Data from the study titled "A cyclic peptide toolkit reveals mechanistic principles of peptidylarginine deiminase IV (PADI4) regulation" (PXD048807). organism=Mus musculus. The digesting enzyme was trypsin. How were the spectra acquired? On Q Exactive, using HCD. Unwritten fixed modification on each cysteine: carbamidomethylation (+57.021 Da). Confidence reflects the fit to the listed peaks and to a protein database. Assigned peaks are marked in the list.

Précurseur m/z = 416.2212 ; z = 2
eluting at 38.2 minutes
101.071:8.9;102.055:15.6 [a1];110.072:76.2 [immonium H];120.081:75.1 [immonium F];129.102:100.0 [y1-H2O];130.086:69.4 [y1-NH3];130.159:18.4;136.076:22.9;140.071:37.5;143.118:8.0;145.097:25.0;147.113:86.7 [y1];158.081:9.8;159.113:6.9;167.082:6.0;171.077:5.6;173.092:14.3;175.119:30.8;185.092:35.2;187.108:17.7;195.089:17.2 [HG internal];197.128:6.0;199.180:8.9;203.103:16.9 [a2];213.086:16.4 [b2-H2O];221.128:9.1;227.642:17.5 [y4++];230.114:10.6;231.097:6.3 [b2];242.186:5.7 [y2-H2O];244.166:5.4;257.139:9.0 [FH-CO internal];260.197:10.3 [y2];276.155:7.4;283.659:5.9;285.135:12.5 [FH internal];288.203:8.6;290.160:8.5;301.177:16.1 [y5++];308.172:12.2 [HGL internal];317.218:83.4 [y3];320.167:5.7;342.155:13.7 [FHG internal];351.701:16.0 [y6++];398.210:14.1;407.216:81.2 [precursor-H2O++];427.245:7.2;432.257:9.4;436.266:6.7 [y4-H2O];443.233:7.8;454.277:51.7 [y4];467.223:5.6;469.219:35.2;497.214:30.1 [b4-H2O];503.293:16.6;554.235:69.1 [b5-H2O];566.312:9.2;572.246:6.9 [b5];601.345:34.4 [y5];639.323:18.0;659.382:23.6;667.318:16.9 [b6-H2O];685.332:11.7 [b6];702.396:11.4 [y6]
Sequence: ETFHGLK
Estimated confidence: confident
Modifications: none | Elemental formula: C38H58N10O11 | Calculated monoisotopic mass: 830.4287 Da | Explained intensity: 68% | Protein match: LINE-1 type transposase domain-containing protein 1 (L1td1, Q587J6) | Protein positions: 425-431